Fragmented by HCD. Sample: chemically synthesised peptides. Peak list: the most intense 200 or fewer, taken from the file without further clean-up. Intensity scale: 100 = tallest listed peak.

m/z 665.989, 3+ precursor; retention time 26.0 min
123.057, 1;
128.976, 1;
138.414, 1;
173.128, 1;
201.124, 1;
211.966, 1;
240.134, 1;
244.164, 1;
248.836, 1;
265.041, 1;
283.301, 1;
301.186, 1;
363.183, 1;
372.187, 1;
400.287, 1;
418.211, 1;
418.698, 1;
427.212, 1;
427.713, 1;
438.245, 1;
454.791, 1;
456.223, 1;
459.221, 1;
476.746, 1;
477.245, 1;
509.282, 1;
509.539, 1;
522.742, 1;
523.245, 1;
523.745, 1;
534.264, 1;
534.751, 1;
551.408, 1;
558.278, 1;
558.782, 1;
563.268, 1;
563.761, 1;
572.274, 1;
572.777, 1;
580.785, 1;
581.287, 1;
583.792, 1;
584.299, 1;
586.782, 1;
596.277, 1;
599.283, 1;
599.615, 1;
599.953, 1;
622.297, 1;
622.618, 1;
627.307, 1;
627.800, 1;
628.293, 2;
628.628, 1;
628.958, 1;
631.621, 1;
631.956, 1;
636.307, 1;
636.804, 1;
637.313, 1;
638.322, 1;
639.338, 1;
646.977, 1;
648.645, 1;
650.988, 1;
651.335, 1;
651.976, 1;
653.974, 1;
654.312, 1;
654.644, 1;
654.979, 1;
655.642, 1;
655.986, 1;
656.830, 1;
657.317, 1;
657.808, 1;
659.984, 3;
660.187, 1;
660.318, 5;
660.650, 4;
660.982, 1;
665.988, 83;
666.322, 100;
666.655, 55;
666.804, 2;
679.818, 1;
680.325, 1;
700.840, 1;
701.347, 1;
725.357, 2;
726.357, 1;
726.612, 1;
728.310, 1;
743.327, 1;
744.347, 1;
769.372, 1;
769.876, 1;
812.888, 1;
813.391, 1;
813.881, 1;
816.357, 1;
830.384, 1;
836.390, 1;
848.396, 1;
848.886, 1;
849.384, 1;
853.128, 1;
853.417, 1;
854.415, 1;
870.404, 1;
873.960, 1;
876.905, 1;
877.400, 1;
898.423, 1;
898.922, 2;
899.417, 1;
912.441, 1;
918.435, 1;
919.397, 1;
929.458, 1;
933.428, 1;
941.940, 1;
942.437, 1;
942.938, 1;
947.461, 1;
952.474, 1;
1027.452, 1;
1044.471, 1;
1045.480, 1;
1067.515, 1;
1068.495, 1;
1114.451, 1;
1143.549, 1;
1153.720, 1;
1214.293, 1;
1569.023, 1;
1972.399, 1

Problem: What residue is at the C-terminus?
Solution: K = lysine.

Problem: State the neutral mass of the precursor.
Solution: 1994.945 Da, i.e. (m/z − 1.00728) × 3.

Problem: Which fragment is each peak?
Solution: 244.164 is y2 +PK, 301.186 is y3 +G, 438.245 is y4 +H, 509.282 is y5 +A, 638.322 is y6 +E, 725.357 is y7 +S, 363.183 is y7^2+, 853.417 is y8 +Q, 427.212 is y8^2+, 952.474 is y9 +V, 476.746 is y9^2+, 1067.515 is y10 +D, 534.264 is y10^2+, 583.792 is y11^2+ +V, 627.307 is y12^2+ +S, 700.840 is y13^2+ +F, 769.372 is y14^2+ +H, 812.888 is y15^2+ +S, 898.423 is y17^2+ +GN, 599.283 is y17^3+, 941.940 is y18^2+ +S, 628.293 is y18^3+, 201.124 is b2 +LS, 372.187 is b4 +GN, 459.221 is b5 +S, 596.277 is b6 +H, 830.384 is b8 +FS, 929.458 is b9 +V, 1044.471 is b10 +D, 522.742 is b10^2+, 1143.549 is b11 +V, 572.274 is b11^2+, 636.307 is b12^2+ +Q, 679.818 is b13^2+ +S, 744.347 is b14^2+ +E, 848.396 is b16^2+ +AH, 876.905 is b17^2+ +G, 836.390 is y8-NH3, 418.211 is y8-H2O^2+, 418.698 is y8-NH3^2+, 933.428 is y18-NH3^2+, 240.134 is b3-H2O, 456.223 is b9-H2O^2+, 1027.452 is b10-NH3, 563.268 is b11-H2O^2+, 563.761 is b11-NH3^2+, 627.800 is b12-NH3^2+, 173.128 is a2, 659.984 is prec-H2O^3+, 660.318 is prec-NH3^3+, 665.988 is prec^3+, 427.713 is y8^2+ M+1, 477.245 is y9^2+ M+1, 523.245 is b10^2+ M+1, 523.745 is b10^2+ M+2, 572.777 is b11^2+ M+1, 584.299 is y11^2+ M+1, 599.615 is y17^3+ M+1, 599.953 is y17^3+ M+2, 628.628 is y18^3+ M+1, 628.958 is y18^3+ M+2, 636.804 is b12^2+ M+1, 660.650 is prec-NH3^3+ M+1, 660.982 is prec-NH3^3+ M+2, 666.322 is prec^3+ M+1, 666.655 is prec^3+ M+2, 680.325 is b13^2+ M+1, 701.347 is y13^2+ M+1, 726.357 is y7 M+1, 769.876 is y14^2+ M+1, 813.391 is y15^2+ M+1, 854.415 is y8 M+1, 877.400 is b17^2+ M+1, 898.922 is y17^2+ M+1, 899.417 is y17^2+ M+2, 942.437 is y18^2+ M+1, 942.938 is y18^2+ M+2, 1045.480 is b10 M+1

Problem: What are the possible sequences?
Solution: LSGNSHFSVDVQSEAHGPK, 0.99